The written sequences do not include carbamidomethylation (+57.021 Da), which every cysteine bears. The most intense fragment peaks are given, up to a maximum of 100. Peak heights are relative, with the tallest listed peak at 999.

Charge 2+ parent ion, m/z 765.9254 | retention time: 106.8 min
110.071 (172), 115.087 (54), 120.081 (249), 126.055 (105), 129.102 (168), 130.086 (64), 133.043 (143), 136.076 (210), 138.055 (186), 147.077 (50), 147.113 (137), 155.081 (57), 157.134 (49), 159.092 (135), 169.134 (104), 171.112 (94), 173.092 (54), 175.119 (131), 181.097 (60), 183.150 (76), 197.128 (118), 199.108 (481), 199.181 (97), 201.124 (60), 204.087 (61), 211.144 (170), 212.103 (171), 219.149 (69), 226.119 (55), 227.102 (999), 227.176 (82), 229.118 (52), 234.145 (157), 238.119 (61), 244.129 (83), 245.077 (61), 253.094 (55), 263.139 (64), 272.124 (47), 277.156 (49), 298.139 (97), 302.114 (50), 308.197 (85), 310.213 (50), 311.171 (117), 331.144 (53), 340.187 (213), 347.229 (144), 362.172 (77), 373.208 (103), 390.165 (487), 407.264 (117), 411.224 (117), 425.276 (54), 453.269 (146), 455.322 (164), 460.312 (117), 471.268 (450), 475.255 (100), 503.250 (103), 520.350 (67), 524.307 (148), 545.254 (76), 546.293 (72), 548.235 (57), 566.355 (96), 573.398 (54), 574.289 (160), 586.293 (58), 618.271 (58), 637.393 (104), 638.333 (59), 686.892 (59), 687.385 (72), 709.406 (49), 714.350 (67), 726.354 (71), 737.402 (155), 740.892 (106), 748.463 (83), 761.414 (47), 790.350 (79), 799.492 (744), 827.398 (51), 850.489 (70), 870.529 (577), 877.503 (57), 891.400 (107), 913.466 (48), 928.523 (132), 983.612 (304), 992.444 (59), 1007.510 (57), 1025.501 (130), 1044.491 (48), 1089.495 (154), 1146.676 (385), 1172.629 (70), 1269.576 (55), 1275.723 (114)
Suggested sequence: GTPEYLAPEIILSK
Match confidence: 0.99
Modifications: none | Theoretical neutral mass: 1529.8341 Da | Error: +1.4 ppm | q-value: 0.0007 | Peptide ends: one end was not made by the enzyme
Ions assigned:
  799.492 y7+
  870.529 y8+
  390.165 int. PEY
  1146.676 y10+
  983.612 y9+
  340.187 int. PEI
  136.076 Imm-Y
  129.102 y1-H2O+
  574.289 int. PEYLA
  234.145 y2+
  453.269 int. PEII
  347.229 y3+
  147.113 y1+
  460.312 y4+
  411.224 int. LAPE
  1275.723 y11+
  503.250 int. PEYL
  298.139 int. APE
  566.355 int. PEIIL
  714.350 b7-H2O+
  130.086 y1-NH3+
  238.119 b3-H2O+
  686.892 y12++
  548.235 b5+
  573.398 y5+

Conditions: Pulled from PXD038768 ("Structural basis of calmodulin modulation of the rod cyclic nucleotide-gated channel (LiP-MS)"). The biological source of the sample is Bos taurus. Proteolytic enzyme: trypsin. The fragmentation method was HCD, and the measurements were made on Orbitrap Exploris 480.